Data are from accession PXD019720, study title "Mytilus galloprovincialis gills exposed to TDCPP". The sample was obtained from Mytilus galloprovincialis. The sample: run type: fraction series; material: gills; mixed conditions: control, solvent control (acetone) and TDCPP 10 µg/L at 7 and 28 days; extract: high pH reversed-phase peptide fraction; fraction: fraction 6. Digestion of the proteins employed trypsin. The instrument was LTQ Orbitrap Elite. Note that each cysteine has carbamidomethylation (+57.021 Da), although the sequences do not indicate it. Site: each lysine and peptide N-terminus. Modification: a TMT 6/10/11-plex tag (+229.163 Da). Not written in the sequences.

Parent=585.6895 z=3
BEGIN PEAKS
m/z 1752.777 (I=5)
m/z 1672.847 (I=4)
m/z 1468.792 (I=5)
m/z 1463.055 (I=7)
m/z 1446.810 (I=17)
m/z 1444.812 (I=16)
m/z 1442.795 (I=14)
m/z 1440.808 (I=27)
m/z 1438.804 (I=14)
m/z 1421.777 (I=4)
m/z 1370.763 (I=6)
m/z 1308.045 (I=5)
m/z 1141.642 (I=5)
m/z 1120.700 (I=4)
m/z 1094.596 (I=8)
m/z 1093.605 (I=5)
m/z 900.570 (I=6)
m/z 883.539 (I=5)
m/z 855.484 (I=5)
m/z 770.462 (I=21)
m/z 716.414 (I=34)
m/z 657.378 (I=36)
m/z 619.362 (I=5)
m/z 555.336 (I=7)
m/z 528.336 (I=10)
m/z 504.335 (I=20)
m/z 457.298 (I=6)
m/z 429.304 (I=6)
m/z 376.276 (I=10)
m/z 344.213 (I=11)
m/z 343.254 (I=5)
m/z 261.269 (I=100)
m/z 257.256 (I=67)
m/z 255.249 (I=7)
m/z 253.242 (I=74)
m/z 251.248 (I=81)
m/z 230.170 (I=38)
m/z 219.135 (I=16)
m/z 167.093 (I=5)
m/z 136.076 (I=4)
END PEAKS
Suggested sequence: NIAELLRPDQK
Certainty: 99%
Modified residues: only the fixed ones
Molecular formula: C72[13C]8H137N19[15N]2O22
Calculated mass: 1754.0456 Da
Precursor error: +0.6 ppm
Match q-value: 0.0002
Protein: NAD-dependent epimerase/dehydratase domain-containing protein (MGAL_10B047431, A0A8B6CYG5)
Position in protein: 134-144
Order taken from the database: none
Annotated peaks: 376.276 -> y1 +K; 504.335 -> y2 +Q; 619.362 -> y3 +D; 716.414 -> y4 +P; 344.213 -> b1 +N; 457.298 -> b2 +I; 528.336 -> b3 +A; 657.378 -> b4 +E; 770.462 -> b5 +L; 883.539 -> b6 +L; 855.484 -> y5-NH3; 429.304 -> a2; 230.170 -> cleaved tag